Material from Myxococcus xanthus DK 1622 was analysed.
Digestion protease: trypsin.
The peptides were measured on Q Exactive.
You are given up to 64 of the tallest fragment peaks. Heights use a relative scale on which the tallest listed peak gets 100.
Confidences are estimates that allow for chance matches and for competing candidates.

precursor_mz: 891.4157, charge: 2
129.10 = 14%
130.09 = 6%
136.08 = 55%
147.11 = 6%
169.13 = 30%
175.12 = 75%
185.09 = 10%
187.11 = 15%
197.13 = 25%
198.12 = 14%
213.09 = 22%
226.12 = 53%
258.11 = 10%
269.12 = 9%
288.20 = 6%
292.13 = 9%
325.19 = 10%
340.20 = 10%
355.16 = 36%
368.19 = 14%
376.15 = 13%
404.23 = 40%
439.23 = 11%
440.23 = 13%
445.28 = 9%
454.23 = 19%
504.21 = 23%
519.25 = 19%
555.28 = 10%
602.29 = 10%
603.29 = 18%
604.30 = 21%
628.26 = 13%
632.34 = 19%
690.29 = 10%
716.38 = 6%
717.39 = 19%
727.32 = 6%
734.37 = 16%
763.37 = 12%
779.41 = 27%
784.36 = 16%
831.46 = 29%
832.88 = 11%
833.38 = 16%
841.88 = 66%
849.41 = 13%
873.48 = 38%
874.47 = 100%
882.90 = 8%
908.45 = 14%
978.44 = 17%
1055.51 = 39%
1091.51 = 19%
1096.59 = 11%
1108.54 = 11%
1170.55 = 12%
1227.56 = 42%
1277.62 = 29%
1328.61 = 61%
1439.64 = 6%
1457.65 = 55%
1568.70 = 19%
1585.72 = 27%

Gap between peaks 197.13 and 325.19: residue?
The gap is 128.06, which matches glutamine (Q), residue mass 128.06.

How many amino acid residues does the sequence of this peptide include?
The peptide has 15 residues.

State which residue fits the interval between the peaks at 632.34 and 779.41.
The spacing comes out at 147.07. That corresponds to phenylalanine (F), residue mass 147.07.

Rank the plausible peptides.
* VPQETGDFEFLDQTR | 90%

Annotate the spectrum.
175.12 -> y1 | 404.23 -> y3 | 519.25 -> y4 | 632.34 -> y5 | 779.41 -> y6 | 908.45 -> y7 | 1055.51 -> y8 | 1170.55 -> y9 | 1227.56 -> y10 | 1328.61 -> y11 | 1457.65 -> y12 | 1585.72 -> y13 | 841.88 -> y14^2 | 197.13 -> b2 | 325.19 -> b3 | 454.23 -> b4 | 555.28 -> b5 | 727.32 -> b7 | 1439.64 -> y12-H2O | 1568.70 -> y13-NH3 | 784.36 -> y13-H2O^2 | 832.88 -> y14-H2O^2 | 833.38 -> y14-NH3^2 | 169.13 -> a2 | 882.90 -> precursor-NH3^2 | 198.12 -> internal PQ-CO | 226.12 -> internal PQ | 258.11 -> internal QE | 355.16 -> internal PQE | 628.26 -> internal PQETGD

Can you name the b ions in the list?
b2, b3, b4, b5 and b7.

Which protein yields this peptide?
MxaA protein (MXAN_5664, Q1D0M1), residues 78 to 92.

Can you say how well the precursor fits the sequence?
Calc. m/z 891.4207, error -5.6 ppm.